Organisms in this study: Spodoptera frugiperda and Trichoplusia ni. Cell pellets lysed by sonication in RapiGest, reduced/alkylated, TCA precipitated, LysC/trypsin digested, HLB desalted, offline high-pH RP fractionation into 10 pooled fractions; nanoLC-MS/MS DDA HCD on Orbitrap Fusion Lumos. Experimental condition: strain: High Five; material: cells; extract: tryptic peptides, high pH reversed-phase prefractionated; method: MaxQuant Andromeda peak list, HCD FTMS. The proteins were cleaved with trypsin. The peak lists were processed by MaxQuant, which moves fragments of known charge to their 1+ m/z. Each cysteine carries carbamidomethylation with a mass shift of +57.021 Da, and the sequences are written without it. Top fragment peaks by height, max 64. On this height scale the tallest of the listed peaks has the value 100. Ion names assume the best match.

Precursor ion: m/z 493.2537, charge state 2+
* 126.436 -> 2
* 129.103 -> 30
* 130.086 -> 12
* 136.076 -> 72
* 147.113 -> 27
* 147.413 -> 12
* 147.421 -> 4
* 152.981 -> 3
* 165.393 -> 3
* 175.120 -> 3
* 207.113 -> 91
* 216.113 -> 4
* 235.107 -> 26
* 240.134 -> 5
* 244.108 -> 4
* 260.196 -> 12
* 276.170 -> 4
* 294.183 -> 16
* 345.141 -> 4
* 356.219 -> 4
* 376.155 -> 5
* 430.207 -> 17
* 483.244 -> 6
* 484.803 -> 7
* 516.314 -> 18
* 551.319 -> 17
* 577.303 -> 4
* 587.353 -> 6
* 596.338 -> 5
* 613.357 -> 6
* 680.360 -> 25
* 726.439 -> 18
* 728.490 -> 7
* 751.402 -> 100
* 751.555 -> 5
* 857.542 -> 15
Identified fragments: y7 at 751.402; a2 at 207.113; imm Y at 136.076; y1-H2O at 129.103; y1 at 147.113; b2 at 235.107; y6 at 680.360; y5 at 551.319; y2 at 294.183; y1-NH3 at 130.086; y2-H2O at 276.170; internal AEGS at 345.141
Peptide candidates:
1) AYAEGSIFK, probability 99%
Modified residues: none
Theoretical neutral mass: 984.4916 Da
Mass error: +1.2 ppm
Share of listed intensity explained: 71%
Bonds covered: 5 of 8
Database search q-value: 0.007
Protein's organism: Trichoplusia ni
Measured neutral mass: 984.493 Da
Order not shown by the fragments: A1-Y2, G5-I7